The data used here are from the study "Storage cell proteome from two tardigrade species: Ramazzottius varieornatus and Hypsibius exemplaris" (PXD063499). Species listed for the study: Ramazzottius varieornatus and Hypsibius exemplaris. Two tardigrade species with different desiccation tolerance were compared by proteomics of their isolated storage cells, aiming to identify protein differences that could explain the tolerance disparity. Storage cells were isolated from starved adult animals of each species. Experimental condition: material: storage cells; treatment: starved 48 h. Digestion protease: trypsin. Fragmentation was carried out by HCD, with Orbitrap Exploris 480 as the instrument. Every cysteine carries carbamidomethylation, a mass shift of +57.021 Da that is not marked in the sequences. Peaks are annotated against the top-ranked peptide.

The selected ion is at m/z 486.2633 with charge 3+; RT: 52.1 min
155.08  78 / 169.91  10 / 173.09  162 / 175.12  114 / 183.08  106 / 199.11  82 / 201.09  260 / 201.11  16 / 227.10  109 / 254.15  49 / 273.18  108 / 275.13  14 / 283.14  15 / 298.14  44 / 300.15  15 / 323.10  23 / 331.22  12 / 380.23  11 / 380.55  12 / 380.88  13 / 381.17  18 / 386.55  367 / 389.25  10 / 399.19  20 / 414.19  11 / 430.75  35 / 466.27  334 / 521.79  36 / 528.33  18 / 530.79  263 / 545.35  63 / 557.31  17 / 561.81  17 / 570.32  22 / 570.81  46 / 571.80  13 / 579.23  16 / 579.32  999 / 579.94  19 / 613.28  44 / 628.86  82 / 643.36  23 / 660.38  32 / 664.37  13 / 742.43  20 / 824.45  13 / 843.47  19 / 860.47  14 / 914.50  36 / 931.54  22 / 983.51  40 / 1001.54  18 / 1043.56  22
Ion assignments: a2 173.09, y1 175.12, b2-H2O 183.08, int PE-CO 199.11, b2 201.09, int PE 227.10, y4^2 273.18, int PEA 298.14, b3 300.15, y2 331.22, y6^2 380.23, y10^3 386.55, int PEAT 399.19, y7^2 430.75, y8^2 466.27, y9-H2O^2 521.79, y4-NH3 528.33, y9^2 530.79, y4 545.35, y10-H2O^2 570.32, y10-NH3^2 570.81, y10^2 579.32, int PEATVD 613.28, y11^2 628.86, y5-NH3 643.36, y5 660.38, y12^2 664.37, y6-NH3 742.43, y7-NH3 843.47, y8-NH3 914.50, y8 931.54, y9-NH3 1043.56
Candidate: EAVPEATVDTLRR (99%)
PTMs: none; Chemical formula: C61H105N19O22; Calculated monoisotopic mass: 1455.7682 Da; Bond coverage: 11 of 12; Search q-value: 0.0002; Precursor neutral mass: 1455.768 Da; Residues the ladder does not order: T10-L11